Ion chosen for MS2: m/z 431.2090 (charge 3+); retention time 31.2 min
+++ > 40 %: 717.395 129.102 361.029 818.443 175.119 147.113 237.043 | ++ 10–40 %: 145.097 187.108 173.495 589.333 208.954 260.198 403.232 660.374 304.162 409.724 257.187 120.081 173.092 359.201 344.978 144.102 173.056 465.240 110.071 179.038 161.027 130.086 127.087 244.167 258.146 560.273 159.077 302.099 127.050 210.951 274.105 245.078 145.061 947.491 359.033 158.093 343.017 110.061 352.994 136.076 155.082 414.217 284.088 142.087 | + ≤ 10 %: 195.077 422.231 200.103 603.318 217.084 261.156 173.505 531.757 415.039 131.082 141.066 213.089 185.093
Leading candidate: ATGDETGAK(+58.01)VER 0.75 or other 0.25
Fragment assignments: 175.12 y1+ +R, 304.16 y2+ +E, 403.23 y3+ +V, 589.33 y4+ +K(+58.01), 660.37 y5+ +A, 717.40 y6+ +G, 359.20 y6++, 818.44 y7+ +T, 409.72 y7++, 947.49 y8+ +E, 531.76 y9++ +D, 560.27 y10++ +G, 173.09 b2+ +AT, 158.09 y1-NH3+, 465.24 y8-H2O++, 155.08 b2-H2O+, 145.10 a2+, 274.11 int(TGD), 284.09 int(GDE-H2O), 302.10 int(GDE)

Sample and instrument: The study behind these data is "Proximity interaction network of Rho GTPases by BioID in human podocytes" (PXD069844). Species of origin: Homo sapiens. The sample: material: immortalized podocytes, streptavidin pulldown; treatment: BioID bait Cdc42; genotype: wild type. Proteolysis was carried out with trypsin. For these measurements the instrument was Orbitrap Fusion.